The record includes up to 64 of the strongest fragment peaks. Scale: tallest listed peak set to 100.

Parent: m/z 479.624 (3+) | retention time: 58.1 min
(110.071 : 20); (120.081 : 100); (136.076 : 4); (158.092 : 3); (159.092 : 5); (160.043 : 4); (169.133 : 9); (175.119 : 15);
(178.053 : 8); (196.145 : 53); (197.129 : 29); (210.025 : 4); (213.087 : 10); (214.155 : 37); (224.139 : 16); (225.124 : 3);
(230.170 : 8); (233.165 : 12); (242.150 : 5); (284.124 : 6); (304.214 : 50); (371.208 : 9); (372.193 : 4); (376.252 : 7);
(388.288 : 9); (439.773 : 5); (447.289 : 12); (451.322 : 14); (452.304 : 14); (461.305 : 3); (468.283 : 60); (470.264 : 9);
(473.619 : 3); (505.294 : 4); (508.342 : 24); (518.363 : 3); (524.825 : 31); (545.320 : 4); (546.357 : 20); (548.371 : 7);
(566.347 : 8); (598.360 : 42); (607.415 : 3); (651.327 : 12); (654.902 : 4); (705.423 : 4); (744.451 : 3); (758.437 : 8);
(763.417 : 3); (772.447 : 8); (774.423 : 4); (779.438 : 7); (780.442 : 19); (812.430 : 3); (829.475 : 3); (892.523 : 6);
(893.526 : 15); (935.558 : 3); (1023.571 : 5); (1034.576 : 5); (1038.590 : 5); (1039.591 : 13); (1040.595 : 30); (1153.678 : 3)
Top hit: QIFLGGVDK[TMTpro]R
Posterior probability: 99%
Modified residues: a TMTpro tag on K9 | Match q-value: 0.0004 | Observed mass: 1435.850 Da
Ions assigned: 120.081 -> imm F | 158.092 -> y1-NH3 | 175.119 -> y1 | 214.155 -> a2 | 224.139 -> b2-H2O | 225.124 -> b2-NH3 | 242.150 -> b2 | 304.214 -> y2 2+ | 371.208 -> b3-H2O | 372.193 -> b3-NH3 | 439.773 -> y5 2+ | 468.283 -> y6 2+ | 473.619 -> parent-H2O 3+ | 524.825 -> y7 2+ | 598.360 -> y8 2+ | 607.415 -> y2 | 654.902 -> y9 2+ | 705.423 -> y3-NH3 | 812.430 -> b8-H2O | 935.558 -> y6

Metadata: Species in the dataset: Acyrthosiphon pisum and Mus musculus. Digest: trypsin. Fragmentation mode: HCD.